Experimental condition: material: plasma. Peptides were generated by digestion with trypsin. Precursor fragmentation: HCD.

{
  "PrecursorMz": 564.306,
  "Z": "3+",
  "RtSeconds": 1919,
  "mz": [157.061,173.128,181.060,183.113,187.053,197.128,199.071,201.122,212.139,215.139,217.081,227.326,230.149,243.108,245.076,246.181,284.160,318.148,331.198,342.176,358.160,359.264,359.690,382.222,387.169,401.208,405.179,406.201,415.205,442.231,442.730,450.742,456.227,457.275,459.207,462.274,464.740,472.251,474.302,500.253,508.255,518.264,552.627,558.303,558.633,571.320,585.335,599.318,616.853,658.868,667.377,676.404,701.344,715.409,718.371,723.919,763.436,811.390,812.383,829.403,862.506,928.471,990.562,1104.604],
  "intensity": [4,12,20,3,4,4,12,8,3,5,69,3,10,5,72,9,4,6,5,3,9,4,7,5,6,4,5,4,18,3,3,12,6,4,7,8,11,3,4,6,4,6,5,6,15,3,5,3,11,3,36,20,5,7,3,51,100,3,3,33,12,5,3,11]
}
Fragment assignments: 246.181 [y2 +VK]; 359.264 [y3 +L]; 462.274 [y4 +C]; 676.404 [y6 +LT]; 763.436 [y7 +S]; 382.222 [y7(2+)]; 862.506 [y8 +V]; 990.562 [y9 +Q]; 1104.604 [y10 +N]; 616.853 [y11(2+) +K]; 667.377 [y12(2+) +T]; 723.919 [y13(2+) +L]; 245.076 [b2 +DE]; 358.160 [b3 +L]; 459.207 [b4 +T]; 701.344 [b6 +KN]; 829.403 [b7 +Q]; 415.205 [b7(2+)]; 928.471 [b8 +V]; 464.740 [b8(2+)]; 508.255 [b9(2+) +S]; 658.868 [y12-17(2+)]; 715.409 [y13-17(2+)]; 811.390 [b7-18]; 812.383 [b7-17]; 406.201 [b7-18(2+)]; 456.227 [b8-17(2+)]; 217.081 [a2]; 558.303 [p-18(3+)]; 558.633 [p-17(3+)]; 173.128 [internal SL-28]; 183.113 [internal SL-18]; 197.128 [internal LT-18]; 201.122 [internal SL]; 212.139 [internal TK-18]; 215.139 [internal LT]; 230.149 [internal TK]; 243.108 [internal NQ]; 318.148 [internal LTC]; 342.176 [internal NQV]; 405.179 [internal SLTC]; 457.275 [internal LTKN]; 472.251 [internal TKNQ]
Candidates:
  DELTKNQVSLTCLVK 99%
PTMs: none | Chemical formula: C72H127N19O25S | Calculated monoisotopic mass: 1689.8971 Da | Bonds covered: 11 of 14 | Order taken from the database: D1-E2, L10-T11, V14-K15